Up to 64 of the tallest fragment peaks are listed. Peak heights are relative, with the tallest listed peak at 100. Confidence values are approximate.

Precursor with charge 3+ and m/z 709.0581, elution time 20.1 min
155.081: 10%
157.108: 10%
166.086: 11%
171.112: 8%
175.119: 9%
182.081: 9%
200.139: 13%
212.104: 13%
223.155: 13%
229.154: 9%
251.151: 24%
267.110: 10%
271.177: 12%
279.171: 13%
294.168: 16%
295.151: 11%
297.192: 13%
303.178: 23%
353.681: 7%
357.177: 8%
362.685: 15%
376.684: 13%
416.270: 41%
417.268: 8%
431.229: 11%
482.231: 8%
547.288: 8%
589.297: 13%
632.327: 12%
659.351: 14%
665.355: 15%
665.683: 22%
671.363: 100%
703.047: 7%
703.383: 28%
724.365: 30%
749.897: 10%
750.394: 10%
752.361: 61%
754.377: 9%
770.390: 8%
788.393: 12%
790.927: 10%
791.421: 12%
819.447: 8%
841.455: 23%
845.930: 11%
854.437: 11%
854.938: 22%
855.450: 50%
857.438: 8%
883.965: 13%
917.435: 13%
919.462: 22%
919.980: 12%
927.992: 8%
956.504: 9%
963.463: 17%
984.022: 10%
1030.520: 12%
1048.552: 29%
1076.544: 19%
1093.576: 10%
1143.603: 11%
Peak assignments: 271.18 is y2-NH3, 416.27 is y3, 659.35 is y5, 703.05 is parent-H2O^3, 703.38 is parent-NH3^3, 749.90 is y12^2, 750.39 is y12^2 M+1, 770.39 is y6-H2O, 788.39 is y6, 790.93 is b14^2, 819.45 is y13-NH3^2, 855.45 is b15^2, 883.97 is y14-NH3^2, 917.44 is y7, 919.46 is b16^2, 956.50 is y15^2, 1030.52 is y8, 1143.60 is y9
Proposed sequence: AAAKERAQRLLEENEQRL (confident)
Mods: none
Monoisotopic mass: 2124.1400 Da
Precursor mass error: +5.9 ppm
Intensity explained: 28%
Bond coverage: 10 of 17
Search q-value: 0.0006
Measured neutral mass: 2124.152 Da
Order taken from the database: K4-R6, A7-R9, R17-L18

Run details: Sampled organism(s): Nitrospira moscoviensis. The sample: strain: M-1; genome: NZ_CP011801.1; material: cells; medium: NOB mineral salts medium with nitrite; setting: membrane bioreactor, steady state; extract: membrane protein fraction (DDM solubilised). Proteolysis: chymotrypsin. Which instrument? Q Exactive.